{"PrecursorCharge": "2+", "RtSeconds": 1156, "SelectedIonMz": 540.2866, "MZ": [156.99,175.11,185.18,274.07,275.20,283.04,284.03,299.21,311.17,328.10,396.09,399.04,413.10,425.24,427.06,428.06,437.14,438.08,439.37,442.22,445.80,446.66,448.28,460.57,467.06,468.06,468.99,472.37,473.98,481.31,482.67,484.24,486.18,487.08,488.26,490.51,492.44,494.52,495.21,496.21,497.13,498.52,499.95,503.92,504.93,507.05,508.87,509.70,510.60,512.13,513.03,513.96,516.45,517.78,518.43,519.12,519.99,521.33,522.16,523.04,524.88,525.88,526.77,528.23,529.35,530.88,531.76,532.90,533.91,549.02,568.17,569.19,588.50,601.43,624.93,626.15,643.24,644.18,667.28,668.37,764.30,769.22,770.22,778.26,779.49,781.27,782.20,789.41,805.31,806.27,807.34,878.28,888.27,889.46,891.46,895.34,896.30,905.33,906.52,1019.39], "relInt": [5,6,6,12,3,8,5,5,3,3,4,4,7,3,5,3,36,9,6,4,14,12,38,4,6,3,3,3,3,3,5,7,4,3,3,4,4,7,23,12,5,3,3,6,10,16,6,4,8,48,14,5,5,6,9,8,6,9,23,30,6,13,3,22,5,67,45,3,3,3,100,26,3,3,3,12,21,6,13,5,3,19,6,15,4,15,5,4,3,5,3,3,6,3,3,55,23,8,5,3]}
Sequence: AINNVMYVR
Match confidence: near certain, 99%
Residues whose order the peaks leave open: none
Assignments: 568.17 y4 | 530.88 precursor-H2O^2+ | 895.34 y7 | 512.13 b5 | 448.28 y7^2+ | 437.14 y3 | 569.19 y4 isotope | 896.30 y7 isotope | 495.21 b5-NH3 | 643.24 b6 | 778.26 a7 | 781.27 y6 | 513.03 b5 isotope | 667.28 y5 | 626.15 b6-NH3 | 274.07 y2 | 504.93 y8^2+ | 438.08 y3 isotope | 905.33 b8 | 413.10 b4 | 484.24 a5 | 175.11 y1 | 644.18 b6 isotope | 185.18 b2 | 806.27 b7 | 299.21 b3 | 668.37 y5 isotope | 906.52 b8 isotope | 782.20 y6 isotope | 396.09 b4-NH3 | 878.28 y7-NH3 | 807.34 b7 isotope | 764.30 y6-NH3

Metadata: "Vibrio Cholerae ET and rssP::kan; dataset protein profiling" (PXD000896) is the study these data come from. Sample organism: Vibrio cholerae. The study asks how the rhomboid-like protease rhombosortase (RssP) affects the release of GlyGly-CTERM proteins such as the serine protease VesB by Vibrio cholerae. Culture supernatants of wild type and an rssP::kan insertion mutant grown in LB were pooled from three experiments, separated by SDS-PAGE into ten gel segments and compared by spectral counting. Cleavage enzyme: trypsin. Tandem mass spectra were obtained on LTQ Orbitrap Velos. Fragments were measured at unit resolution, so match them within 0.5 m/z.